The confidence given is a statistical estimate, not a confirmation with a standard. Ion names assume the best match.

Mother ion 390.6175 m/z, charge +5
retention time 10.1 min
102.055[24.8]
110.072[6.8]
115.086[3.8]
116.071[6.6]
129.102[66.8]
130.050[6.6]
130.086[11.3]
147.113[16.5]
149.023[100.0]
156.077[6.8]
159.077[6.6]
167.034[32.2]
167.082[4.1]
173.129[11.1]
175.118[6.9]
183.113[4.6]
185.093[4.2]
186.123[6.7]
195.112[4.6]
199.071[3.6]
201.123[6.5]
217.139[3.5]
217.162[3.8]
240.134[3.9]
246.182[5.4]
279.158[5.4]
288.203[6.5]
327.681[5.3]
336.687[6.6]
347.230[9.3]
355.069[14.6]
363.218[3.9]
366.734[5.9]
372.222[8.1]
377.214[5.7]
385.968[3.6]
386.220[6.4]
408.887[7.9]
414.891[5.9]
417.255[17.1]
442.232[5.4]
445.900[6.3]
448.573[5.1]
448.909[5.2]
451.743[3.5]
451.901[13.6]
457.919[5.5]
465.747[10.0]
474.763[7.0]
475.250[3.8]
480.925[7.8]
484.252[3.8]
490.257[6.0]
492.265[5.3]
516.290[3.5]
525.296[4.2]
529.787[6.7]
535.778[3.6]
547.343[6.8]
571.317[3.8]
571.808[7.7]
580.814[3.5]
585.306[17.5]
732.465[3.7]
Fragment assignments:
* 147.11 = y1 +K
* 246.18 = y2 +V
* 347.23 = y3 +T
* 547.34 = y5 +TV
* 732.47 = y7 +GK
* 366.73 = y7(2+)
* 417.26 = y8(2+) +T
* 474.76 = y9(2+) +D
* 525.30 = y10(2+) +T
* 571.32 = b6
* 336.69 = b7(2+) +T
* 386.22 = b8(2+) +V
* 129.10 = y1-H2O
* 130.09 = y1-NH3
* 516.29 = y10-H2O(2+)
* 580.81 = y11-H2O(2+)
* 240.13 = b2-H2O
* 327.68 = b7-H2O(2+)
* 377.21 = b8-H2O(2+)
* 442.23 = b9-NH3(2+)
* 492.27 = b10-H2O(2+)
* 102.06 = immonium E
First choice: KEGGKATVETDTGKTVTVK (confidence 99%)
Molecular formula: C82H145N23O31; Calculated monoisotopic mass: 1948.0477 Da; Share of listed intensity explained: 37%; Bond coverage: 11 of 18; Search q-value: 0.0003; Residues the ladder does not order: K1-A6, G13-K14, T15-V16

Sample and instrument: Sample from Siniperca chuatsi. Fish homogenised in 0.01 M HCl, ethanol precipitation of protein, desalting, lyophilisation, Oasis HLB and MCX cleanup; Easy-nLC 1200 C18 90 min gradient, Q Exactive HF-X positive mode, m/z 350-1500, data-dependent top-20 MS/MS. Sample details: material: fermented fish (Chouguiyu); treatment: spontaneous fermentation; time: 8 days fermentation; extract: peptide extract (0.01 M HCl, ethanol deproteinised). Enzyme: none (no digestion step). Fragmentation by HCD.